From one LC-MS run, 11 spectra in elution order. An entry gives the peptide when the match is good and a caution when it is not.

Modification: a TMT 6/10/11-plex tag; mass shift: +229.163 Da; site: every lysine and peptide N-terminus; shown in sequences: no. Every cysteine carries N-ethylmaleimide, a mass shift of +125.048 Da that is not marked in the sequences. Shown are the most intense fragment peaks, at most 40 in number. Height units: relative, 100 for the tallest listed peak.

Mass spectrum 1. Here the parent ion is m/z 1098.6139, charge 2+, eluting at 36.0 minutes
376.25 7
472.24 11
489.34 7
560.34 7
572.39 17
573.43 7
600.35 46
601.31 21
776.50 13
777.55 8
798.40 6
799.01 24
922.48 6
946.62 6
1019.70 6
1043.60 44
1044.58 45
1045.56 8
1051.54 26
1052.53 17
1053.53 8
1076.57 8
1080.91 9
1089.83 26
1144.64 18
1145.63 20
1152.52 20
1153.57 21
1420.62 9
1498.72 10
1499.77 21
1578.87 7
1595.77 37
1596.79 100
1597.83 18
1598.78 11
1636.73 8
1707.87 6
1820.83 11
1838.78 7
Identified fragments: 376.25 [y1 +K], 560.34 [y3 +LA], 776.50 [y5 +SE], 946.62 [y7 +GI], 1043.60 [y8 +P], 1144.64 [y9 +T], 1498.72 [y12 +PQE], 1595.77 [y13 +P], 798.40 [y13++], 472.24 [b2 +QN], 600.35 [b3 +Q], 922.48 [b6 +PPQ], 1051.54 [b7 +E], 1152.52 [b8 +T], 1578.87 [y13-NH3], 572.39 [a3], 1089.83 [prec-NH3++], 601.31 [b3 13C], 777.55 [y5 13C], 1052.53 [b7 13C]
Potential peptides:
1. QNQPPQETPGISELAK with an M+1 precursor: 0.95
Bonds covered: 10 of 15
Taxon: Mus musculus
Precursor neutral mass: 2195.213 Da (M+1 peak)

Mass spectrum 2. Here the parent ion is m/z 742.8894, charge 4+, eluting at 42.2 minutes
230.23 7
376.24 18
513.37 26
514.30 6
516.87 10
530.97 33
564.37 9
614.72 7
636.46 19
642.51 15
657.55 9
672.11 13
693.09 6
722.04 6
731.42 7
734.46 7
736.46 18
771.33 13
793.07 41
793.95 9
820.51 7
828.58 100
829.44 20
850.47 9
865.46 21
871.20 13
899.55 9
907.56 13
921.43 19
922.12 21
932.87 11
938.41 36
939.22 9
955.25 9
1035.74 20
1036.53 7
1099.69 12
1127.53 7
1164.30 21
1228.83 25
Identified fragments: 376.24 [y1 +K], 513.37 [y2 +H], 642.51 [y3 +E], 771.33 [y4 +E], 899.55 [y5 +Q], 1127.53 [y6 +C], 564.37 [y6++], 657.55 [y7++ +W], 693.09 [y8++ +A], 955.25 [y13++], 530.97 [b5++], 636.46 [b7++ +PN], 672.11 [b8++ +A], 736.46 [b9++ +E], 793.07 [b10++ +L], 828.58 [b11++ +A], 921.43 [b12++ +W], 1035.74 [b13++ +C], 1099.69 [b14++ +Q], 1164.30 [b15++ +E], 1228.83 [b16++ +E], 865.46 [b17+++ +H], 514.30 [y2 13C]
Potential peptides:
1. E[-18.0106]AQKYPNAELAWCQEEHK: 0.85
2. another sequence or form: 0.15
Bonds covered: 12 of 17
Taxon: Mus musculus
Precursor neutral mass: 2967.528 Da

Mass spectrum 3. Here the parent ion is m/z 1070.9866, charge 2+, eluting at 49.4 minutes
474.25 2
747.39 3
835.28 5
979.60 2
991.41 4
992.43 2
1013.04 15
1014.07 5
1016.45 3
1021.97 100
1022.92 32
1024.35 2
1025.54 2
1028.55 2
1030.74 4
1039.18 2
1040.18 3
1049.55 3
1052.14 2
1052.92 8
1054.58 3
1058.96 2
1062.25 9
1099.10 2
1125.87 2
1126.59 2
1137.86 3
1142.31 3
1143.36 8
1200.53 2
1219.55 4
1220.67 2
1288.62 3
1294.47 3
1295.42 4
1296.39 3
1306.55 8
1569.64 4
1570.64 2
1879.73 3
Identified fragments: 835.28 [y7], 747.39 [b6], 991.41 [b8 +PF], 1219.55 [b10 +PM], 1306.55 [b11 +S], 1879.73 [b16], 1288.62 [b11-H2O], 1569.64 [b14-H3PO4], 1021.97 [prec-H3PO4++], 1062.25 [prec-H2O++], 992.43 [b8 13C], 1220.67 [b10 13C], 1570.64 [b14-H3PO4 13C]
Potential peptides:
1. GSQGTSPFPMSPPS[+79.9663]PDSR: 0.85
2. another sequence or form: 0.15
Bonds covered: 5 of 17
Taxon: Mus musculus
Precursor neutral mass: 2139.959 Da

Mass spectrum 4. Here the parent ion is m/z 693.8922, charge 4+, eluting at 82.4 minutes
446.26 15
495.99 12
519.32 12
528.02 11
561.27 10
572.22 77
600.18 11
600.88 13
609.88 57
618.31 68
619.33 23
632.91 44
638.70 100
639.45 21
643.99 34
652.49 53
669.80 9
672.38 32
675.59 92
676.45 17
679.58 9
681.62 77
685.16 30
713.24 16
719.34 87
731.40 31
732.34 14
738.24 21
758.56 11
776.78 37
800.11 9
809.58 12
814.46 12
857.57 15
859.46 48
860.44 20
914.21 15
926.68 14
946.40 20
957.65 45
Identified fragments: no assignments
Potential peptides: none found
Precursor neutral mass: 2771.540 Da

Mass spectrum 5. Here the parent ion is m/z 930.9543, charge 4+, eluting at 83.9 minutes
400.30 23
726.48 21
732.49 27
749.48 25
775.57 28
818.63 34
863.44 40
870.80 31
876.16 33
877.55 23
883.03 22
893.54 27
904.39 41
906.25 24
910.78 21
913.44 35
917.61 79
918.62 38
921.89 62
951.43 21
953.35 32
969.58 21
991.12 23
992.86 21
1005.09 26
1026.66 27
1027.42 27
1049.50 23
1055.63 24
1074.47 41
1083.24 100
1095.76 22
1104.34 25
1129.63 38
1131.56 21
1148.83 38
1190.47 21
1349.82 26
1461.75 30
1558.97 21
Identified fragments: 749.48 [y5], 863.44 [y6 +N], 775.57 [b11++], 876.16 [b13++ +SN], 904.39 [b14++ +G], 953.35 [b15++ +P], 1026.66 [b16++ +F], 1083.24 [b17++ +I], 1148.83 [b18++ +M], 732.49 [y5-NH3]
Potential peptides:
1. RGSDELFSTCVSNGPFIMSSSASAANGNDSK with an M+1 precursor: 0.90
Bonds covered: 9 of 30
Taxon: Mus musculus
Precursor neutral mass: 3719.788 Da (M+1 peak)

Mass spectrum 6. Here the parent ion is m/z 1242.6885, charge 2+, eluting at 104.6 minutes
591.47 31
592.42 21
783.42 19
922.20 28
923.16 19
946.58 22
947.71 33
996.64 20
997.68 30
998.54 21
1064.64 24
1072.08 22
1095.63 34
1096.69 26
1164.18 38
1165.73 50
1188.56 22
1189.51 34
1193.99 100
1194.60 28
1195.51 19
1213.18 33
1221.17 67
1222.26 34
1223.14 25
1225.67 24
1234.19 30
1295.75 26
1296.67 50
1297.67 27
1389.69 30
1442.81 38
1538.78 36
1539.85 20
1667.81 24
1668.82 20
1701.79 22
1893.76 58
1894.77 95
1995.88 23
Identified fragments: 783.42 [y4], 996.64 [y6 +GR], 1095.63 [y7 +V], 1295.75 [y9 +AE], 997.68 [y15++], 591.47 [b3 +IFT], 946.58 [b6 +PEE], 1188.56 [b8 +LE], 1096.69 [y7 13C]
Potential peptides:
1. IFTPEELEAEVGRYPFK with an M+1 precursor: 0.90
Bonds covered: 7 of 16
Taxon: Mus musculus
Precursor neutral mass: 2483.362 Da (M+1 peak)

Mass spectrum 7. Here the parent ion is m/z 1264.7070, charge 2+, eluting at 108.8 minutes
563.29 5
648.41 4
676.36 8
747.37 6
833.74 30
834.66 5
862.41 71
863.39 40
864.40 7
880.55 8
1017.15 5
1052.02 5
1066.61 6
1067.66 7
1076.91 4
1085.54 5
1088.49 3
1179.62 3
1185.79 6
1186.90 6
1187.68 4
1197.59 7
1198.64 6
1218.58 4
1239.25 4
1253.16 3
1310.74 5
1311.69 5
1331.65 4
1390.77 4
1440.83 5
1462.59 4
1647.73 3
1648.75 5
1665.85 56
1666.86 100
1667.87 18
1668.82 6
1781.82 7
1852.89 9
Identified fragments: 880.55 [y3 +FKK], 1066.61 [y4 +W], 1197.59 [y5 +M], 1310.74 [y6 +I], 1665.85 [y9 +PEE], 833.74 [y9++], 563.29 [b3 +EFG], 676.36 [b4 +I], 747.37 [b5 +A], 862.41 [b6 +D], 1088.49 [b8 +PE], 1647.73 [b12], 1179.62 [y5-H2O], 648.41 [a4], 863.39 [b6 13C], 1198.64 [y5 13C], 1311.69 [y6 13C]
Potential peptides:
1. EFGIADPEEIMWFKK with an M+1 precursor: 0.99
Bonds covered: 9 of 14
Taxon: Mus musculus
Precursor neutral mass: 2527.399 Da (M+1 peak)

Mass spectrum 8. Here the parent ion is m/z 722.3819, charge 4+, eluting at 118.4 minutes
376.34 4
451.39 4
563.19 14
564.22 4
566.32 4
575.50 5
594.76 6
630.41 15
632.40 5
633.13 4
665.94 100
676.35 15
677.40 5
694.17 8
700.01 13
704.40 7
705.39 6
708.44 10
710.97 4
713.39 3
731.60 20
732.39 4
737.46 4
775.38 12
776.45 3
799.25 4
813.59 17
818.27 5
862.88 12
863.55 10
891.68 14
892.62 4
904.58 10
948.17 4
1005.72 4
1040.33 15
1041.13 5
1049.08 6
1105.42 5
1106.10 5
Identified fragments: 563.19 [y4], 676.35 [y5 +L], 451.39 [b4++], 862.88 [b11++], 891.68 [b12++ +G], 948.17 [b13++ +I], 1005.72 [b14++ +D], 1049.08 [b15++ +S], 1040.33 [b15-H2O++], 813.59 [b10++ or b3-NH3], 564.22 [y4 13C], 677.40 [y5 13C]
Potential peptides:
1. NEKAPMEFGYVGIDSILEQMR with an M+1 precursor: 0.95
Bonds covered: 8 of 20
Taxon: Mus musculus
Precursor neutral mass: 2885.498 Da (M+1 peak)

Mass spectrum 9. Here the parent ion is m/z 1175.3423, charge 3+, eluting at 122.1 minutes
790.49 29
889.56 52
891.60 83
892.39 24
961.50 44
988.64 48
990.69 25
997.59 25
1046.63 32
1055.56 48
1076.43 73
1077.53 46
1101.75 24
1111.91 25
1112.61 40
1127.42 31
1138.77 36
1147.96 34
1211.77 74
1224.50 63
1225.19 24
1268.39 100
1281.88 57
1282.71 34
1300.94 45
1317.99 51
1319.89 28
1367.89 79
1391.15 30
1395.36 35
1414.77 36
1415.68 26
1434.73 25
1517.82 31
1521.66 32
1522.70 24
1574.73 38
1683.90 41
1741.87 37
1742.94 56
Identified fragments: 790.49 [y5], 889.56 [y6 +V], 988.64 [y7 +V], 1101.75 [y8 +I], 1300.94 [y11 +AGA], 1742.94 [y15], 997.59 [y17++ +HN], 1224.50 [y19++ +KP], 1517.82 [y24++], 961.50 [b6], 1076.43 [b7 +D], 891.60 [b11++], 1055.56 [b14++ +PMV], 1112.61 [b15++ +N[+0.9840]], 1147.96 [b16++ +A], 1317.99 [b20++], 1367.89 [b21++ +V], 1574.73 [b25++], 1077.53 [b7 13C]
Potential peptides:
1. LFLNEDDKPHNPMVN[+0.9840]AGAIVVTSLIK: 0.55
2. LFLNEDDKPHN[+0.9840]PMVNAGAIVVTSLIK: 0.20
3. LFLN[+0.9840]EDDKPHNPMVNAGAIVVTSLIK: 0.15
4. LFLNEDDKPHNPMVNAGAIVVTSLIK with an M+1 precursor: 0.05
Taxon: Mus musculus
Precursor neutral mass: 3523.005 Da

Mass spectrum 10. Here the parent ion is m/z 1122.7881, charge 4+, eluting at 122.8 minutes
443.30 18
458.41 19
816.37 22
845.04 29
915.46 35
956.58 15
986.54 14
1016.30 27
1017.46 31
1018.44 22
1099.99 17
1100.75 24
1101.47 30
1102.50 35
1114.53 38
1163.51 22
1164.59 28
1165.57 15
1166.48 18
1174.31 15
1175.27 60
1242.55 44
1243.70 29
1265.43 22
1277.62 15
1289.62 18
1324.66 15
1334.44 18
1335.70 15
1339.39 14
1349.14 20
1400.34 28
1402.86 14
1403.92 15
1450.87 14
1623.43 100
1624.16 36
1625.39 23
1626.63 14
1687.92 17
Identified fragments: 443.30 [y4], 1017.46 [y9], 1277.62 [y11 +YP], 1400.34 [y23++], 1623.43 [y27++], 816.37 [b8], 915.46 [b9 +V], 986.54 [b10 +A], 1242.55 [b12 +QQ], 845.04 [b16++], 458.41 [b9++ or b4], 1114.53 [y10 or b11], 1018.44 [y9 13C], 1243.70 [b12 13C]
Potential peptides:
1. GGGGSAEAVAQQPSYVYSCDPYTLAYYGYPYNALIGPNR with an M+1 precursor: 0.85
2. another sequence or form: 0.15
Bonds covered: 8 of 38
Taxon: Mus musculus
Precursor neutral mass: 4487.123 Da (M+1 peak)

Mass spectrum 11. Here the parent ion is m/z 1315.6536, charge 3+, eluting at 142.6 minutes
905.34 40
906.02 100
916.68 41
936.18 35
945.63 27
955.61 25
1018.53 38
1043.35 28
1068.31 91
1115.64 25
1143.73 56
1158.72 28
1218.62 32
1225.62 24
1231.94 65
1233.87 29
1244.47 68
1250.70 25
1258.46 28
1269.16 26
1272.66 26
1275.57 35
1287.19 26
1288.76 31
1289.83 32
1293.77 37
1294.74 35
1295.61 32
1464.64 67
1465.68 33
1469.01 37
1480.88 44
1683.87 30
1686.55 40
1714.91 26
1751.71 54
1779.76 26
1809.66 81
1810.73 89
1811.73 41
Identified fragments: 1464.64 [y12], 1809.66 [y15 +PTF], 1686.55 [y31++], 1043.35 [b9], 916.68 [b17++], 1018.53 [b19++ +GF], 1068.31 [b20++ +V], 1269.16 [b24++], 1714.91 [b16-H2O], 936.18 [b18-H2O++], 1465.68 [y12 13C], 1810.73 [y15 13C]
Potential peptides:
1. IAASGGEVEATTGETEVGFVPTFGPCYLNLYGSPR with an M+1 precursor: 0.45
2. IAASGGEVEATTGETEVGFVPTFGPCYLN[+0.9840]LYGSPR: 0.10
3. another sequence or form: 0.45
Either deamidation, or the instrument picked a heavier isotope.
Precursor neutral mass: 3943.939 Da (M+1 peak)

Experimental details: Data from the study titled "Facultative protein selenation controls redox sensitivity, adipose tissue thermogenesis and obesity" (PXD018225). This one is from Mus musculus. The peptides come from proteins digested with trypsin. Run on LTQ Orbitrap Velos, fragmented with CID. Fragment masses are of low resolution, good to about 0.5 m/z.